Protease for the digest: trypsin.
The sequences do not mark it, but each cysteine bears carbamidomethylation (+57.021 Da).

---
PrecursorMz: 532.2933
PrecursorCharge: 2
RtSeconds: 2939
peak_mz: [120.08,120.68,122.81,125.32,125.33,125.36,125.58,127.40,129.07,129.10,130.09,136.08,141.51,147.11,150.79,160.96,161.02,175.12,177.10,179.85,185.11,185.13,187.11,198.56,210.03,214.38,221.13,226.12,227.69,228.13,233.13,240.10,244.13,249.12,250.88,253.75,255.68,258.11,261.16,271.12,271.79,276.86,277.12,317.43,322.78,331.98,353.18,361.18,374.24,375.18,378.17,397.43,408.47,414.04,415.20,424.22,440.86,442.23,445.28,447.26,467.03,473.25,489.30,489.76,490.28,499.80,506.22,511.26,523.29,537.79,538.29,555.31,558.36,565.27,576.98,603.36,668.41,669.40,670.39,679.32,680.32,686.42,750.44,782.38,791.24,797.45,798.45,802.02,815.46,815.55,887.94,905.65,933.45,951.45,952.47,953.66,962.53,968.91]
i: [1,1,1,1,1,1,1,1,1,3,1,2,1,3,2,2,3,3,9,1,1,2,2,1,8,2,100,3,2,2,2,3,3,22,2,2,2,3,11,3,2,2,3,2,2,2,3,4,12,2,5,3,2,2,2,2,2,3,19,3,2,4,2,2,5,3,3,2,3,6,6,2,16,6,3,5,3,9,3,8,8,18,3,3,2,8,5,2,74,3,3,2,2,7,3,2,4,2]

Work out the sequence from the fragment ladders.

Converting the precursor at m/z 532.2933 (2+) to neutral mass gives 1062.572 Da.

y ions in order from the C-terminus, measured from water plus a proton (19.018):
y1 147.11: +128.09 = K
y2 261.16: +114.05 = N
y3 374.24: +113.08 = L/I
y4 445.28: +71.04 = A
y5 558.36: +113.08 = L/I
y6 686.42: +128.06 = Q
y7 815.46: +129.04 = E
y8 962.53: +147.07 = F
Gap from the last y ion to MH+: 101.05 = T

b ladder (N-terminus first), start = proton (1.007):
b2 249.12: +248.11 = a gap (could be F + T, in either order)
b3 378.17: +129.05 = E
b4 506.22: +128.05 = Q

TFEQIALNK is the matched peptide, and its calculated mass is 1062.571 Da. The mass differences alone cannot distinguish L from I.

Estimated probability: 0.99
Interpreted peaks: 147.11 y1+ | 261.16 y2+ | 374.24 y3+ | 445.28 y4+ | 558.36 y5+ | 686.42 y6+ | 815.46 y7+ | 962.53 y8+ | 249.12 b2+ | 378.17 b3+ | 506.22 b4+ | 129.10 y1-H2O+ | 130.09 y1-NH3+ | 244.13 y2-NH3+ | 669.40 y6-NH3+ | 797.45 y7-H2O+ | 221.13 a2+ | 523.29 parent-H2O++ | 185.13 internal IA | 228.13 internal LN | 240.10 internal EQ-H2O | 258.11 internal EQ | 277.12 internal FE | 442.23 internal EQIA | 120.08 imm. F